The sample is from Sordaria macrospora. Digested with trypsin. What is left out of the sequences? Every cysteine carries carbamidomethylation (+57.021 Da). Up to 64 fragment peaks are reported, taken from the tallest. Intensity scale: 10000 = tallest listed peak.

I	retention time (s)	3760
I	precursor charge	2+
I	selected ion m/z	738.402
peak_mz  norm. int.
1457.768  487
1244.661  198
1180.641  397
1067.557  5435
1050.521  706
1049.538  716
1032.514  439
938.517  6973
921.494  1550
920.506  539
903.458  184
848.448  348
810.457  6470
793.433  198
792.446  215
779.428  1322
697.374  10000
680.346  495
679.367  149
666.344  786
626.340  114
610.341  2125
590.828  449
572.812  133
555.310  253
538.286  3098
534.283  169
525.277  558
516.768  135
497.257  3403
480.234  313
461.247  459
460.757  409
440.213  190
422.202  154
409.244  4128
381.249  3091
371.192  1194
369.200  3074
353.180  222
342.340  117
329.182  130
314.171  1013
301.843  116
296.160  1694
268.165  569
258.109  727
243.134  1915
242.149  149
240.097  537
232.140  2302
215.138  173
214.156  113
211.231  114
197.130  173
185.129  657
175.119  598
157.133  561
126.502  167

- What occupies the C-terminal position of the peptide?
  R, that is, arginine.

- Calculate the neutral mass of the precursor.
  Multiplying (m/z − 1.00728) by 2 gives a neutral mass of 1474.789 Da.

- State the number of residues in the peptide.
  It contains 13 residues.

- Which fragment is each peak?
  y1 = 175.119, y2 = 232.140, y3 = 369.200, y4 = 497.257, y5 = 610.341, y6 = 697.374, y7 = 810.457, y8 = 938.517, y9 = 1067.557, y9++ = 534.283, y10 = 1180.641, y10++ = 590.828, y11++ = 626.340, b3 = 296.160, b4 = 409.244, b5 = 538.286, b6 = 666.344, b7 = 779.428, b11 = 1244.661, y4-NH3 = 480.234, y6-H2O = 679.367, y6-NH3 = 680.346, y7-H2O = 792.446, y7-NH3 = 793.433, y8-H2O = 920.506, y8-NH3 = 921.494, y8-H2O++ = 460.757, y8-NH3++ = 461.247, y9-H2O = 1049.538, y9-NH3 = 1050.521, y9-H2O++ = 525.277, b8-H2O = 848.448, a2 = 197.130, a3 = 268.165, a4 = 381.249, int(LA-CO) = 157.133, int(LA) = 185.129, int(QL-CO) = 214.156, int(LE-CO) = 215.138, int(EQ-H2O) = 240.097, int(QL) = 242.149, int(LE) = 243.134, int(EQ) = 258.109, int(ALE) = 314.171, int(QLS) = 329.182, int(LEQ-H2O) = 353.180, int(LEQ) = 371.192

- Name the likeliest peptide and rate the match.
  [Gln->pyro-Glu]-QLALEQLSIQHGR
Confidence in the match: 99%
Close rivals: none close

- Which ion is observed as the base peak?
  m/z 697.374 corresponds to y6, i.e. the last 6 residues (SIQHGR), charge 1+.

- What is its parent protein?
  K Homology domain-containing protein (SMACR_06322, A0A8S9A2Y0), residues 385 to 397.

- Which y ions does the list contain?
  y1, y2, y3, y4, y5, y6, y7, y8, y9, y10 and y11.

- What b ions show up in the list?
  b3, b4, b5, b6, b7 and b11.